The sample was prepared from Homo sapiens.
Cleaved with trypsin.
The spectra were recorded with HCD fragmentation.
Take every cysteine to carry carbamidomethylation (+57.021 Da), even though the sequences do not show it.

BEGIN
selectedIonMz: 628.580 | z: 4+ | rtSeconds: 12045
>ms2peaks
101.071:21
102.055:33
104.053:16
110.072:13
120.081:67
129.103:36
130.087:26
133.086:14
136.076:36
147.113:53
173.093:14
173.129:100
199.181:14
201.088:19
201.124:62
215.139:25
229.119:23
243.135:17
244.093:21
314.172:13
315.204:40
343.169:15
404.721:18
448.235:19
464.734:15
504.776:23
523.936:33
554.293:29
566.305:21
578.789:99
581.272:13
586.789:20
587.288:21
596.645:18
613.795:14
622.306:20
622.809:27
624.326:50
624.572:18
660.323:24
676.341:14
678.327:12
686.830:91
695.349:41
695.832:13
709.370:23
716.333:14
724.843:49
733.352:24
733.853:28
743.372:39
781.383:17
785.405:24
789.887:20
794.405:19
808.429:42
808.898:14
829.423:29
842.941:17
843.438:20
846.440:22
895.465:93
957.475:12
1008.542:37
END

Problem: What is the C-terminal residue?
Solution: The residue is lysine (K).

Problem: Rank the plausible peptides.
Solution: QDVFRSLQDTAELLSLENHPAK - near certain, 99%

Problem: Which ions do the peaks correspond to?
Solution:
m/z 147.113: y1
m/z 315.204: y3
m/z 566.305: y5
m/z 695.349: y6
m/z 808.429: y7
m/z 404.721: y7(2+)
m/z 895.465: y8
m/z 448.235: y8(2+)
m/z 1008.542: y9
m/z 504.776: y9(2+)
m/z 244.093: b2
m/z 733.352: b6
m/z 846.440: b7
m/z 695.832: b12(2+)
m/z 129.103: y1-H2O
m/z 130.087: y1-NH3
m/z 201.124: y2-NH3
m/z 678.327: y6-NH3
m/z 716.333: b6-NH3
m/z 829.423: b7-NH3
m/z 957.475: b8-NH3
m/z 586.789: b10-H2O(2+)
m/z 587.288: b10-NH3(2+)
m/z 622.306: b11-H2O(2+)
m/z 622.809: b11-NH3(2+)
m/z 686.830: b12-H2O(2+)
m/z 743.372: b13-H2O(2+)
m/z 843.438: b15-H2O(2+)
m/z 101.071: a1
m/z 624.326: p-NH3(4+)
m/z 173.093: int TA
m/z 201.088: int AE
m/z 215.139: int EL-CO
m/z 243.135: int EL
m/z 314.172: int AEL
m/z 102.055: Imm-E
m/z 110.072: Imm-H
m/z 120.081: Imm-F
m/z 624.572: p-NH3(4+) 13C

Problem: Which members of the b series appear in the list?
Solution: b2, b6, b7 and b12.

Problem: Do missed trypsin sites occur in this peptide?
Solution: Count: 1. Location: after R5.

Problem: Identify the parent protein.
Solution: Microtubule-actin cross-linking factor 1, isoforms 1/2/3/4/5 (MACF1, Q9UPN3), residues 733 to 754.

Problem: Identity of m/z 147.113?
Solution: The ion at m/z 147.113 is y1, corresponding to the last residue (K), charge 1+.